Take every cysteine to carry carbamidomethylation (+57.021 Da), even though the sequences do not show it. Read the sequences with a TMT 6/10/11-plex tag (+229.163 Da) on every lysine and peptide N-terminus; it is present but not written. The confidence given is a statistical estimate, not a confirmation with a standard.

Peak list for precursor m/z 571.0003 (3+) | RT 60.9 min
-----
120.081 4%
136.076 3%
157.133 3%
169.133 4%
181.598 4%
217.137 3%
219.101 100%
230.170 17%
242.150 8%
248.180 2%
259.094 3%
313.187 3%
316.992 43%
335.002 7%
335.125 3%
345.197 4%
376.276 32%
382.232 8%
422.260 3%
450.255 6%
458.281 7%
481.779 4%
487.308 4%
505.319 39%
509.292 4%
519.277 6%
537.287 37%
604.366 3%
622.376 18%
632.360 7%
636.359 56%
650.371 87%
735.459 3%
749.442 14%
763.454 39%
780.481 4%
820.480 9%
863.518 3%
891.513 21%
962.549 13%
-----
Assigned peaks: 376.276 = y1 +K, 505.319 = y2 +E, 636.359 = y3 +M, 749.442 = y4 +I, 820.480 = y5 +A, 450.255 = b2 +GY, 537.287 = b3 +S, 650.371 = b4 +I, 763.454 = b5 +L, 891.513 = b6 +Q, 962.549 = b7 +A, 487.308 = y2-H2O, 519.277 = b3-H2O, 632.360 = b4-H2O, 422.260 = a2, 509.292 = a3, 622.376 = a4, 735.459 = a5, 863.518 = a6, 242.150 = int(LQ), 313.187 = int(LQA), 136.076 = immonium Y, 230.170 = tag ion
Sequence: GYSILQAIMEK
Estimated confidence: near certain
Theoretical neutral mass: 1709.9792 Da
Precursor mass error: -0.1 ppm
Intensity explained: 68%
Bonds covered: 9 of 10
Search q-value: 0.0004
Source protein: Glutamate receptor 4 (Gria4, P19493)
Position in protein: 163-173
Precursor neutral mass: 1709.979 Da
Residues whose order the peaks leave open: G1-Y2

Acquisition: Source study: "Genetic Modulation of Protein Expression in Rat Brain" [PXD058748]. Sample origin: Rattus norvegicus. The digesting enzyme was trypsin. Fragment spectra were generated by HCD and measured on Orbitrap Fusion.